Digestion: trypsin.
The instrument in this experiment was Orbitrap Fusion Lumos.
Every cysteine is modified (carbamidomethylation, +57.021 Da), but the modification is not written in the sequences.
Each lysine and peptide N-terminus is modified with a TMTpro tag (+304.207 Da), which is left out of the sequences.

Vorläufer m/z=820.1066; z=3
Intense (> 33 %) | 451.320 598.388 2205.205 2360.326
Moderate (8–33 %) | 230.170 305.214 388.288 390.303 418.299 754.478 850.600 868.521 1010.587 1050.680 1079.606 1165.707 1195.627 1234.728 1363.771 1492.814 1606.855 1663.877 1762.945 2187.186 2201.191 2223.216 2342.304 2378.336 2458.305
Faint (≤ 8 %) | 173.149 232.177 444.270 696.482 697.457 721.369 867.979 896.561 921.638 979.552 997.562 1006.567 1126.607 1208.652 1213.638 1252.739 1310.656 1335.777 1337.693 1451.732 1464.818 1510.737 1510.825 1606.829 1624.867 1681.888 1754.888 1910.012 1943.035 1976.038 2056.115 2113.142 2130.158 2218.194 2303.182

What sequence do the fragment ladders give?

Precursor (3+) at m/z 820.1066: neutral mass 2457.298 Da.

Start at 19.018 (water plus a proton) and follow the y series from the C-terminus:
y1 451.320: +432.302 = K(+304.21)
y2 598.388: +147.068 = F
y3 697.457: +99.069 = V
y4 754.478: +57.021 = G
y5 868.521: +114.043 = N
y6 997.562: +129.041 = E
y7 1126.607: +129.045 = E
The gap from the last y ion to the whole peptide (MH+) is 1331.70, which corresponds to an unresolved gap

For the b series, read from the N-terminus and start from a proton (1.007):
b1 418.299: +417.292 = L/I with the terminal +304.21
b2 850.600: +432.301 = K(+304.21)
b3 921.638: +71.038 = A
b4 1050.680: +129.042 = E
b5 1165.707: +115.027 = D

Across the two ladders, b 1165.707 to the complement of y 1126.607: 167.00 = S(+79.97)

This spectrum was matched to IKAEDS[Phospho]EENGVFK, which has a computed mass of 2457.297 Da. Telling L from I takes more than these masses.

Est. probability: 99%
Identified fragments: 598.388 -> y2, 451.320 -> y1, 1165.707 -> b5, 1663.877 -> b10-H3PO4, 305.214 -> tag ion, 418.299 -> b1, 754.478 -> y4, 1606.855 -> b9-H3PO4, 1234.728 -> b6-H3PO4, 1050.680 -> b4, 1492.814 -> b8-H3PO4, 1762.945 -> b11-H3PO4, 850.600 -> b2, 868.521 -> y5, 1363.771 -> b7-H3PO4, 390.303 -> a1, 1195.627 -> y8-H3PO4, 2458.305 -> precursor, 697.457 -> y3, 921.638 -> b3, 997.562 -> y6, 1943.035 -> y12-H3PO4, 1126.607 -> y7, 1510.737 -> y11-H3PO4, 1910.012 -> b12-H3PO4, 1310.656 -> y9-H3PO4, 979.552 -> y6-H2O